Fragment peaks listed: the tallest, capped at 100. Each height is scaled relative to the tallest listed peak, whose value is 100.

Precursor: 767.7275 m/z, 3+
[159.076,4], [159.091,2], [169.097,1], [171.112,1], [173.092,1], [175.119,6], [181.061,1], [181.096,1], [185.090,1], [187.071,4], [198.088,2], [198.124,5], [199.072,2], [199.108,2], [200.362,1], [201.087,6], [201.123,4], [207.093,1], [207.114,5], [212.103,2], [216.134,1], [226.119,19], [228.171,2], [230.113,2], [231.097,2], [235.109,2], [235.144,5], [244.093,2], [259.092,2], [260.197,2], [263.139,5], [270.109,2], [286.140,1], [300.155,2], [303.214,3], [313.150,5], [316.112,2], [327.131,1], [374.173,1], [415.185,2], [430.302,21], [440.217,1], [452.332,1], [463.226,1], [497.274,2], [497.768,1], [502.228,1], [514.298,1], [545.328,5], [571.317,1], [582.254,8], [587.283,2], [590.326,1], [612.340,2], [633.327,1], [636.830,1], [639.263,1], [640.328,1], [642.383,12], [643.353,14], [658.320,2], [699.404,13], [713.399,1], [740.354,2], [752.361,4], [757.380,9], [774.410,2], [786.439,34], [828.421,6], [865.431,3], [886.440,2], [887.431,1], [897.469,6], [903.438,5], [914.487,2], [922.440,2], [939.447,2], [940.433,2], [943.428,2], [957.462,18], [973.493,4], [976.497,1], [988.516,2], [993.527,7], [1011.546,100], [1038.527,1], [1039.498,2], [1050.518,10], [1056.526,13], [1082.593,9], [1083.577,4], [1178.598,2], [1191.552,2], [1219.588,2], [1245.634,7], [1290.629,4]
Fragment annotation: 159.076 -> internal TG, 169.097 -> internal AP, 171.112 -> b2, 173.092 -> internal AE-CO, 187.071 -> internal AD, 198.124 -> b4-H2O++, 201.087 -> internal AE, 207.114 -> internal YA-CO, 212.103 -> internal TGA-H2O, 226.119 -> internal PQ, 230.113 -> internal TGA, 235.109 -> internal YA, 235.144 -> internal VY-CO, 244.093 -> internal GAD, 260.197 -> y2, 263.139 -> internal VY, 270.109 -> internal GPN(deam), 286.140 -> internal N(deam)GL, 300.155 -> internal AEV, 313.150 -> internal PQS, 316.112 -> internal DAE, 327.131 -> internal GPN(deam)G, 415.185 -> internal DAEV, 430.302 -> y4, 497.274 -> b5-NH3, 497.768 -> y10-NH3++, 514.298 -> b5, 545.328 -> y5, 571.317 -> b6, 582.254 -> internal PQSGPN(deam), 642.383 -> y6, 699.404 -> y7, 740.354 -> b8-NH3, 757.380 -> b8, 786.439 -> y8, 828.421 -> b9, 897.469 -> y9-NH3, 914.487 -> y9, 939.447 -> b10-H2O, 940.433 -> b10-NH3, 957.462 -> b10, 993.527 -> y10-H2O, 1011.546 -> y10, 1038.527 -> b11-H2O, 1039.498 -> b11-NH3, 1056.526 -> b11, 1082.593 -> y11, 1219.588 -> b12, 1245.634 -> y12, 1290.629 -> b13
Sequence: GLKNTGADAEVYAPQSGPN(deam)GLIK
Confidence: confident, 99%
Lower-ranked matches: none found
Modifications: deamidation on N19; Elemental formula: C100H161N27O35; Precursor error: -1.8 ppm; Bond coverage: 16 of 22; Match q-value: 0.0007; Source protein: Uricase (BJF96_g1871, A0A2J8EDF5); Taxon: Verticillium dahliae; Neutral mass: 2300.161 Da; Order taken from the database: G1-L2, K3-T5, A7-D8, G20-L21, I22-K23

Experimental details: The sample was prepared from Verticillium dahliae JR2. Proteolytic enzyme: trypsin. Source instrument: Q Exactive HF. Multiply charged fragments may be listed at their singly charged m/z, since the data were charge-deconvoluted.